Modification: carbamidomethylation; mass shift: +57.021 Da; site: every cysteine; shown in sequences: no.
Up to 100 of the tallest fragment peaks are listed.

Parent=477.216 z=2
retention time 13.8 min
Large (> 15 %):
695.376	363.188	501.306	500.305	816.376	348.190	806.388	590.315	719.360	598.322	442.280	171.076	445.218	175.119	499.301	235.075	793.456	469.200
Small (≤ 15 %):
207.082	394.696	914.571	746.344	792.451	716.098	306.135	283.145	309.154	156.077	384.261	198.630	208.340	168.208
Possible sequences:
  M[+15.9949]SENLSEK (secure)
Chemical formula: C37H64N10O17S; Calculated monoisotopic mass: 952.4172 Da; Share of listed intensity explained: 32%; Backbone bonds with an ion: 4 of 7; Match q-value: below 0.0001; Source protein: Protein RecA (recA, O67905); Residues: 1-8; Observed mass: 952.417 Da
Marked peaks:
ion	m/z
b2-CH4SO	171.08
a2	207.08
b2	235.08
y3	363.19
y7-H2O^2	394.70
precursor-CH4SO^2	445.22
y5	590.32
y6	719.36
y7	806.39

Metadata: The sample was prepared from Aquifex aeolicus. The sample: strain: VF5; material: cells; medium: SME mineral medium with thiosulfate under H2/CO2; time: late exponential phase; extract: total protein extract (5% SDS), S-Trap digestion. Digestion was done with trypsin. Run on Q Exactive, fragmented with HCD.